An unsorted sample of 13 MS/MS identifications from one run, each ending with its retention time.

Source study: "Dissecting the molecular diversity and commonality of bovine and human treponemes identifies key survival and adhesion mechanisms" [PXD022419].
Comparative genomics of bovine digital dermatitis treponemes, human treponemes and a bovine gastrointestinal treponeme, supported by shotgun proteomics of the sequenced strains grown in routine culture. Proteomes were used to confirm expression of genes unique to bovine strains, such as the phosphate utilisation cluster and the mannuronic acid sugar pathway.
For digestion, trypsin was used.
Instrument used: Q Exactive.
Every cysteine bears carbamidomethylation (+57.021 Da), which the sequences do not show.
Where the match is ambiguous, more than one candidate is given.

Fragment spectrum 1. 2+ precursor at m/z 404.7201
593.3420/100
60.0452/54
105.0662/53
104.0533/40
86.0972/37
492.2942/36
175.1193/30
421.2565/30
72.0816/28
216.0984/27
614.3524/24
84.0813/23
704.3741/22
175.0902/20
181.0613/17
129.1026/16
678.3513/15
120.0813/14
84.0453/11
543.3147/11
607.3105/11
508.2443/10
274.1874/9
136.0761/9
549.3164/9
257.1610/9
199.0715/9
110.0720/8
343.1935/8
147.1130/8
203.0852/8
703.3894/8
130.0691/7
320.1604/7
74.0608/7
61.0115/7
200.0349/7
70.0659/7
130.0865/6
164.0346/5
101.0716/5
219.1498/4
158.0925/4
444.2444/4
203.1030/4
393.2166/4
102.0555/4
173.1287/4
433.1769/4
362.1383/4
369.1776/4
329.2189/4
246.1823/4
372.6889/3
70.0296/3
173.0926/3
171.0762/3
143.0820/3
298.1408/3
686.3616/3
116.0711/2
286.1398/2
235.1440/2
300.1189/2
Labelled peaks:
175.1193: y1
274.1874: y2
421.2565: y3
492.2942: y4
593.3420: y5
216.0984: b2
158.0925: y1-17
257.1610: y2-17
703.3894: y6-18
704.3741: y6-17
199.0715: b2-17
300.1189: b3-17
60.0452: a1
173.0926: internal TA
320.1604: internal TAF
72.0816: immonium V
74.0608: immonium T
84.0453: immonium Q-17
101.0716: immonium Q
120.0813: immonium F
Candidates, best first:
1) SQTAFVR (prob. 0.99)
Likely co-fragmented peptide: MAVDM(+15.99)VK/2 at m/z 405.20, with y1 147.1130, b2 203.0852, y2 246.1823, y3 393.2166, y4 508.2443, y5 607.3105, y6 678.3513
Elution time: 24.1 minutes

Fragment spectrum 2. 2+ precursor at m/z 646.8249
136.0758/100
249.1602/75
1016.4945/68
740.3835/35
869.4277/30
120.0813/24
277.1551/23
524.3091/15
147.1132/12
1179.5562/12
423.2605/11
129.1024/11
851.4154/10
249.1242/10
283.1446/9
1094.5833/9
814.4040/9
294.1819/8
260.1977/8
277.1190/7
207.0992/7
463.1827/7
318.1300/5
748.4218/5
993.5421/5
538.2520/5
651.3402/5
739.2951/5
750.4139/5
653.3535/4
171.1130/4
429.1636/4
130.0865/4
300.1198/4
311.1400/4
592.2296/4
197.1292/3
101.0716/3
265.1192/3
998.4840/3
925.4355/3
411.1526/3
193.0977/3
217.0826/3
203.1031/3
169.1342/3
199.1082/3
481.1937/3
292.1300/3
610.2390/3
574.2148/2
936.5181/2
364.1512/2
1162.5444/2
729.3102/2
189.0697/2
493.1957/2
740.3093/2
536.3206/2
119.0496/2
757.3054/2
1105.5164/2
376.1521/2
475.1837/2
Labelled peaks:
147.1132: y1
260.1977: y2
423.2605: y3
524.3091: y4
653.3535: y5
740.3835: y6
869.4277: y7
1016.4945: y8
1179.5562: y9
277.1551: b2
129.1024: y1-18
130.0865: y1-17
851.4154: y7-18
998.4840: y8-18
249.1602: a2
217.0826: internal ES
249.1242: internal FE-28
265.1192: internal TY
277.1190: internal FE
283.1446: internal YF-28
300.1198: internal SET-18
311.1400: internal YF
318.1300: internal SET
364.1512: internal FES
481.1937: internal SETY
493.1957: internal FESE
120.0813: immonium F
136.0758: immonium Y
Candidates, best first:
1) LYFESETYLK (prob. 0.99)
Elution time: 53.1 minutes

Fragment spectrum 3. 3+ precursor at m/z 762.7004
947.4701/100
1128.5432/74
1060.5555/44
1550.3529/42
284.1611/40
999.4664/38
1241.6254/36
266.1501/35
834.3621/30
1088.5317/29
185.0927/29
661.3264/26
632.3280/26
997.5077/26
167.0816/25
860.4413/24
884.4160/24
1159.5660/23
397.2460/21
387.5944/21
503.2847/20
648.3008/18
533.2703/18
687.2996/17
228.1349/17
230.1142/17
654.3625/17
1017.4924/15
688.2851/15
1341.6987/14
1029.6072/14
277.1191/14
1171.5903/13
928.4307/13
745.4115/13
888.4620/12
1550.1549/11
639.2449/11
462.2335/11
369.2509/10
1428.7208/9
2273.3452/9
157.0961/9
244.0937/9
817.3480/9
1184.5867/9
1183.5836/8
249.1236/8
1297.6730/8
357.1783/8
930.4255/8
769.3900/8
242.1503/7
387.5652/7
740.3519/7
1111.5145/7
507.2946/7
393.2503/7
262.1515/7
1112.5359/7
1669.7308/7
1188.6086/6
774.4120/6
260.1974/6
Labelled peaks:
260.1974: y2
503.2847: y4
632.3280: y5
745.4115: y6
860.4413: y7
947.4701: y8
1060.5555: y9
1188.6086: y10
687.2996: b6
834.3621: b7
1171.5903: y10-17
357.1783: internal IEN
Candidates, best first:
1) DAKQDEFYTQLSDIENELK (prob. 0.99)
Elution time: 72.1 minutes

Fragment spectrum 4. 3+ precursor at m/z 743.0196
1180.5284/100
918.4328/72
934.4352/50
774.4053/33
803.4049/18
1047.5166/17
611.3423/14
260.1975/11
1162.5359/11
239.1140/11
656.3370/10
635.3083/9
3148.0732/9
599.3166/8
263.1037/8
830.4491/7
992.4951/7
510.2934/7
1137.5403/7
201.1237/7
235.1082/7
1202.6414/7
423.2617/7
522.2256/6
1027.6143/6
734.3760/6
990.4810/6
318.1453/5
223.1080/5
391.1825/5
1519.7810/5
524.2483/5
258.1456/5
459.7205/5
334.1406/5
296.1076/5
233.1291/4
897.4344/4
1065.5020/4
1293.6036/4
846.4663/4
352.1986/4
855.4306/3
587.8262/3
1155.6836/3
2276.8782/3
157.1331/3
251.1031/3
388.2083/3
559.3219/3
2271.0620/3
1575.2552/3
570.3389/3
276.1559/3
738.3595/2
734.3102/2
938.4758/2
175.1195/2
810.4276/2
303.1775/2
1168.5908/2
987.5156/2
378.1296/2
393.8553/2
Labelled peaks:
260.1975: y2
423.2617: y3
510.2934: y4
611.3423: y5
774.4053: y6
934.4352: y7
1047.5166: y8
599.3166: b5
656.3370: b6
803.4049: b7
918.4328: b8
459.7205: b8(2+)
1065.5020: b9
1180.5284: b10
1293.6036: b11
524.2483: b9-18(2+)
157.1331: a2
223.1080: internal SY-28
235.1082: internal FD-28
251.1031: internal SY
263.1037: internal FD
334.1406: internal EGF
378.1296: internal DFD
Candidates, best first:
1) ALREEGFDFDICYTSYLK (prob. 0.99)
Likely co-fragmented peptide: THLFENIHPIPYGVSYNSYVLMDEK/4 at m/z 742.37, with b2 239.1140, y2 276.1559, b3 352.1986, y3 391.1825, y4 522.2256, y5 635.3083, y6 734.3760, y7 897.4344, b8 992.4951, b10 1202.6414, b13 1519.7810
Elution time: 65.3 minutes

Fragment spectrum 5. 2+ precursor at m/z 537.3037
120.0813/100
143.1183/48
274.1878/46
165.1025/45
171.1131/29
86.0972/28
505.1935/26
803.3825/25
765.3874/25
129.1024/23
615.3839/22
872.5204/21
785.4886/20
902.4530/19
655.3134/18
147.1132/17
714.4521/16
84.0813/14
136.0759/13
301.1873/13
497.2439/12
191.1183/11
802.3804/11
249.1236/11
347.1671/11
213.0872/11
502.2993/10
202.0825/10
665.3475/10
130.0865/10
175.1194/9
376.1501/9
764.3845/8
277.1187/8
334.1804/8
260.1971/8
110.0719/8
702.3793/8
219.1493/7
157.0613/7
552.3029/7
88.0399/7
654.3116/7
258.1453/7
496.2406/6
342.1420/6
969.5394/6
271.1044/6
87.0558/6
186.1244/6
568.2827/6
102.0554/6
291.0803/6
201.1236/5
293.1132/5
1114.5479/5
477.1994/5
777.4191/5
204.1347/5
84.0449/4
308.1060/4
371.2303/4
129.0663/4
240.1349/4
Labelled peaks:
175.1194: y1
274.1878: y2
502.2993: y4
615.3839: y5
714.4521: y6
785.4886: y7
872.5204: y8
202.0825: b2
271.1044: b3-18
342.1420: b4-18
87.0558: a1
240.1349: internal SAV-18
258.1453: internal SAV
371.2303: internal SAVI
86.0972: immonium L/I
88.0399: immonium D
Candidates, best first:
1) NSSAVIIDVR (prob. 0.99)
Elution time: 40.1 minutes

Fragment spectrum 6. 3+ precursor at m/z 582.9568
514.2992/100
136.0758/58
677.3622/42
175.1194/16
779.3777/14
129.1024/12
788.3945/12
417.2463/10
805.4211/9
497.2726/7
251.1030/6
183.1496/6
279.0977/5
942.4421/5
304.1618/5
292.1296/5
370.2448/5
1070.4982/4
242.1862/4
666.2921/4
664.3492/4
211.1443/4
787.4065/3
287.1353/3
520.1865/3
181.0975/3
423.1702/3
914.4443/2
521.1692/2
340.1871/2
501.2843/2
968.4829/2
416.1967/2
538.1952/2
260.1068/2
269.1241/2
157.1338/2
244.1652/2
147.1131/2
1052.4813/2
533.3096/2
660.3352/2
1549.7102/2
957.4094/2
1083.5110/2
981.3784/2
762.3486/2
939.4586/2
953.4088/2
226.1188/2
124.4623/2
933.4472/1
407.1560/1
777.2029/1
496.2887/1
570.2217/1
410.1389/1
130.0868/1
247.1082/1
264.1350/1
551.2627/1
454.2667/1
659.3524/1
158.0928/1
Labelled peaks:
175.1194: y1
304.1618: y2
417.2463: y3
514.2992: y4
677.3622: y5
805.4211: y6
968.4829: y7
1083.5110: y8
242.1862: b2
370.2448: b3
501.2843: b4
664.3492: b5
779.3777: b6
942.4421: b7
1070.4982: b8
158.0928: y1-17
287.1353: y2-17
496.2887: y4-18
497.2726: y4-17
659.3524: y5-18
660.3352: y5-17
787.4065: y6-18
788.3945: y6-17
762.3486: b6-17
1052.4813: b8-18
914.4443: a7
183.1496: internal PI-28
211.1443: internal PI
251.1030: internal YD-28
260.1068: internal QM
264.1350: internal YQ-28
279.0977: internal YD
292.1296: internal YQ
340.1871: internal PIE
407.1560: internal DYQ
410.1389: internal MYD
423.1702: internal QMY
538.1952: internal QMYD
551.2627: internal KQMY
570.2217: internal YDYQ
136.0758: immonium Y
Candidates, best first:
1) LKQMYDYQYPIER (prob. 0.98)
Elution time: 43.0 minutes

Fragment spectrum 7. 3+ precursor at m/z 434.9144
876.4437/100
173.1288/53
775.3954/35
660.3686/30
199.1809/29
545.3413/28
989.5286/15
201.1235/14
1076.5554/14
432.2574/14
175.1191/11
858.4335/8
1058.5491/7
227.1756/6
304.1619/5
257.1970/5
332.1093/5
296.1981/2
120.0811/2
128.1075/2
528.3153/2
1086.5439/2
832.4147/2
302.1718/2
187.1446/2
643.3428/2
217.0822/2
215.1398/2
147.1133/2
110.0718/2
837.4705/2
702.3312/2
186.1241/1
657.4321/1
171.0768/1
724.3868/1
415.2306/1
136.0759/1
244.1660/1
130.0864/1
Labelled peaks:
175.1191: y1
304.1619: y2
432.2574: y3
545.3413: y4
660.3686: y5
775.3954: y6
876.4437: y7
989.5286: y8
1076.5554: y9
227.1756: b2
415.2306: y3-17
528.3153: y4-17
643.3428: y5-17
858.4335: y7-18
1058.5491: y9-18
296.1981: b3-18
199.1809: a2
173.1288: internal LS-28
187.1446: internal LT-28
201.1235: internal LS
215.1398: internal LT
217.0822: internal TD
302.1718: internal SLT
332.1093: internal TDD
Candidates, best first:
1) LLSLTDDIKER (prob. 0.99)
Elution time: 43.1 minutes

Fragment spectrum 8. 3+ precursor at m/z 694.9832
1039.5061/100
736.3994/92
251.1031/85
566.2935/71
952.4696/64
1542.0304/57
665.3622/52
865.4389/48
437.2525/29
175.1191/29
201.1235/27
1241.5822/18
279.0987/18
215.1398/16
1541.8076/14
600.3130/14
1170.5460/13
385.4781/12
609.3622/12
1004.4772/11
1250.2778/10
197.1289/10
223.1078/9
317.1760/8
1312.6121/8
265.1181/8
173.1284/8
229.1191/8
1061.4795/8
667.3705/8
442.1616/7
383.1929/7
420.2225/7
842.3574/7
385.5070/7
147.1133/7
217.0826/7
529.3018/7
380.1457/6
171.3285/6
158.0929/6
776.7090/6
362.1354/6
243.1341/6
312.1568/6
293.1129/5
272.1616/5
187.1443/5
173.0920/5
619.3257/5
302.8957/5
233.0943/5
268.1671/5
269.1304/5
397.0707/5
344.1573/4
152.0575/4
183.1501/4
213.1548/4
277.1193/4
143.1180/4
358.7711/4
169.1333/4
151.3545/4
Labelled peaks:
175.1191: y1
437.2525: y3
566.2935: y4
665.3622: y5
736.3994: y6
865.4389: y7
952.4696: y8
1039.5061: y9
1170.5460: y10
1241.5822: y11
1312.6121: y12
279.0987: b2
442.1616: b3
842.3574: b7
158.0929: y1-17
420.2225: y3-17
251.1031: a2
173.1284: internal SL-28
201.1235: internal SL
217.0826: internal ES
229.1191: internal VE
265.1181: internal YE-28
272.1616: internal SLA
293.1129: internal YE
362.1354: internal YES-18
380.1457: internal YES
Candidates, best first:
1) DYYESLAAMSSEAVEYVR (prob. 0.99)
Elution time: 77.3 minutes

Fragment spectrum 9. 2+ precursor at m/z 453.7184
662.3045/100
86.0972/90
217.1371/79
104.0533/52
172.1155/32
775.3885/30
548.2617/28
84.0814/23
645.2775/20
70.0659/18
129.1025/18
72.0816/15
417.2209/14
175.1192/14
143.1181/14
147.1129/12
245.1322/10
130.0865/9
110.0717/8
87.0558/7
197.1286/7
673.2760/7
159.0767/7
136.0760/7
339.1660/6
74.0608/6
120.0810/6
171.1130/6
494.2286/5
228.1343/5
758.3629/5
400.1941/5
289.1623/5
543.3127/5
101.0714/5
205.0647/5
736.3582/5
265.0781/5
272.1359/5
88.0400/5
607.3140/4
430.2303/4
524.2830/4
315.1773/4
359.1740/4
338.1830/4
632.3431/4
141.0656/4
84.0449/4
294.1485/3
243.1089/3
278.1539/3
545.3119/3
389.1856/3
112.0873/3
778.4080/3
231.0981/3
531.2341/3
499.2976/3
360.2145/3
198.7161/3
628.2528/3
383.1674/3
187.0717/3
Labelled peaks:
175.1192: y1
289.1623: y2
417.2209: y3
548.2617: y4
662.3045: y5
775.3885: y6
245.1322: b2
359.1740: b3
272.1359: y2-17
400.1941: y3-17
531.2341: y4-17
645.2775: y5-17
758.3629: y6-17
217.1371: a2
228.1343: internal LN
243.1089: internal QN
84.0449: immonium Q-17
86.0972: immonium L/I
87.0558: immonium N
101.0714: immonium Q
104.0533: immonium M
112.0873: immonium R-17
Candidates, best first:
1) MLNMQNR (prob. 0.99)
Elution time: 26.6 minutes

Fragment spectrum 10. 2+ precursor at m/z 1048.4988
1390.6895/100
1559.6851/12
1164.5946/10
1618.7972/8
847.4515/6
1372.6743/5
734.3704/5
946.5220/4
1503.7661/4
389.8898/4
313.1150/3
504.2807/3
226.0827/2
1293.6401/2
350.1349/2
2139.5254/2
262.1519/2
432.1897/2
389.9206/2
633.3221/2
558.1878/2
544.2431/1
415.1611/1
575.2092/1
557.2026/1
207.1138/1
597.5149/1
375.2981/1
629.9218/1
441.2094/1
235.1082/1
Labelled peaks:
262.1519: y2
504.2807: y4
633.3221: y5
734.3704: y6
847.4515: y7
946.5220: y8
1164.5946: y10
1293.6401: y11
1390.6895: y12
1503.7661: y13
1618.7972: y14
1372.6743: y12-18
226.0827: b2-18
313.1150: b3-18
575.2092: b5-18
207.1138: internal SF-28
235.1082: internal SF
350.1349: internal SFD
544.2431: internal PESMV
Candidates, best first:
1) ENSFDLPESMVLTELESR (prob. 0.99)
Elution time: 78.2 minutes

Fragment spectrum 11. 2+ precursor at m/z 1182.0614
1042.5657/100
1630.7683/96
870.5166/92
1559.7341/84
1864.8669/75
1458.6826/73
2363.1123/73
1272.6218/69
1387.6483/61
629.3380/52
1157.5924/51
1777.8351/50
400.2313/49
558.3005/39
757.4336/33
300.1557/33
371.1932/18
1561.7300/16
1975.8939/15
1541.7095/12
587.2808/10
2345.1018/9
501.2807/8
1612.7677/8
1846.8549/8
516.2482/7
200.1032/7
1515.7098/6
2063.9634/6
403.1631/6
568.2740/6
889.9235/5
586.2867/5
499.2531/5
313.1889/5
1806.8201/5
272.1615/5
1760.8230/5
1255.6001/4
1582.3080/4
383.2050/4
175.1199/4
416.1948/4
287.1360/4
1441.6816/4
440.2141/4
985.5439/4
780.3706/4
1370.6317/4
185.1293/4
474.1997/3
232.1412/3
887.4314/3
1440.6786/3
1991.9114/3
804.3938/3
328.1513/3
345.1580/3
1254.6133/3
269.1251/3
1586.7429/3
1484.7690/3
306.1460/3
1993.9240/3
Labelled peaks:
175.1199: y1
232.1412: y2
400.2313: y4
501.2807: y5
558.3005: y6
629.3380: y7
757.4336: y8
870.5166: y9
985.5439: y10
1042.5657: y11
1157.5924: y12
1272.6218: y13
1387.6483: y14
1458.6826: y15
1559.7341: y16
780.3706: y16(2+)
1630.7683: y17
1777.8351: y18
1864.8669: y19
2063.9634: y21
300.1557: b3
371.1932: b4
499.2531: b5
586.2867: b6
804.3938: b8
383.2050: y4-17
1254.6133: y13-18
1255.6001: y13-17
1370.6317: y14-17
1440.6786: y15-18
1541.7095: y16-18
1612.7677: y17-18
1760.8230: y18-17
1846.8549: y19-18
1975.8939: y20-17
568.2740: b6-18
887.4314: b9-18
272.1615: a3
2363.1123: precursor
185.1293: internal IA
200.1032: internal AQ
269.1251: internal AQS-18
287.1360: internal AQS
306.1460: internal SFA
313.1889: internal IAQ
1441.6816: y15-18 M+1
Candidates, best first:
1) ADIAQSFATADDDGDIKAGTPAGR (prob. 0.99)
Elution time: 45.8 minutes

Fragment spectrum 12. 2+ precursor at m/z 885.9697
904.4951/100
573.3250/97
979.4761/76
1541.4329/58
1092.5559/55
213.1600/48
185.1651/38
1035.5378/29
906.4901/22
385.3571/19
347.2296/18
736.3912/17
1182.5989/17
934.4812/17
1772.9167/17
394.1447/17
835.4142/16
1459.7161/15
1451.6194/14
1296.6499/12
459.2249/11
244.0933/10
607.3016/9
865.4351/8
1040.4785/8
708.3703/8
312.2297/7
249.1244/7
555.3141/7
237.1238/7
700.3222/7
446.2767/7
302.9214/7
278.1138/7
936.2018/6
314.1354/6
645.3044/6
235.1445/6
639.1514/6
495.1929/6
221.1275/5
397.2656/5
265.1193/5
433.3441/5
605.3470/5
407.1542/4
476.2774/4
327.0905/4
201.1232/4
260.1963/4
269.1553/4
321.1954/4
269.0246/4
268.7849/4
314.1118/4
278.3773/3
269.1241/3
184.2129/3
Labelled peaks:
260.1963: y2
446.2767: y3
708.3703: y5
904.4951: y7
1035.5378: y8
1182.5989: y9
1296.6499: y10
1459.7161: y11
213.1600: b2
312.2297: b3
736.3912: b6
185.1651: a2
459.2249: internal PVFD
645.3044: internal PVFDW
Candidates, best first:
1) VIVYNFMPVFDWLK (prob. 0.99)
Elution time: 90.9 minutes

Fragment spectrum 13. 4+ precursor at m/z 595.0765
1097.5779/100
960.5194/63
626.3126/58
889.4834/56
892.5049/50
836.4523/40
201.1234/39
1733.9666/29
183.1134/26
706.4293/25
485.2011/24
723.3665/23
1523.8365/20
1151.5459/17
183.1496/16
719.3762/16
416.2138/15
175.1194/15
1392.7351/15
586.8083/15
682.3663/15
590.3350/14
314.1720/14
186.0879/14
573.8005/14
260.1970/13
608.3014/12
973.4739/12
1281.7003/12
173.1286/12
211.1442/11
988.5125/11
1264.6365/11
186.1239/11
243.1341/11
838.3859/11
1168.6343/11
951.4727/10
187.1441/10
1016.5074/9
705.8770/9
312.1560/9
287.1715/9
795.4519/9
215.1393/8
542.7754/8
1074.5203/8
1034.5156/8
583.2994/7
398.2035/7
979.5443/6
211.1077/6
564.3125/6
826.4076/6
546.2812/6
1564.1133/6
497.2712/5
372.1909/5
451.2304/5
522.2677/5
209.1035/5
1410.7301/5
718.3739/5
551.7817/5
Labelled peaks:
260.1970: y2
187.1441: y3(2+)
590.3350: y5
719.3762: y6
889.4834: y8
960.5194: y9
1097.5779: y10
1281.7003: y12
1410.7301: y13
705.8770: y13(2+)
1523.8365: y14
1733.9666: y16
1392.7351: y13-18
211.1077: b2-18
312.1560: b3-18
497.2712: b5-18
626.3126: b6-18
723.3665: b7-18
836.4523: b8-18
201.1234: a2
183.1496: internal PL-28
186.1239: internal GK
209.1035: internal HA
211.1442: internal PL
215.1393: internal IE-28
243.1341: internal IE
287.1715: internal TGK
314.1720: internal IEA
416.2138: internal TGKE
451.2304: internal EAIH
Candidates, best first:
1) EVTGKEPLIEAIHAGLECGIIK (prob. 0.99)
Elution time: 63.8 minutes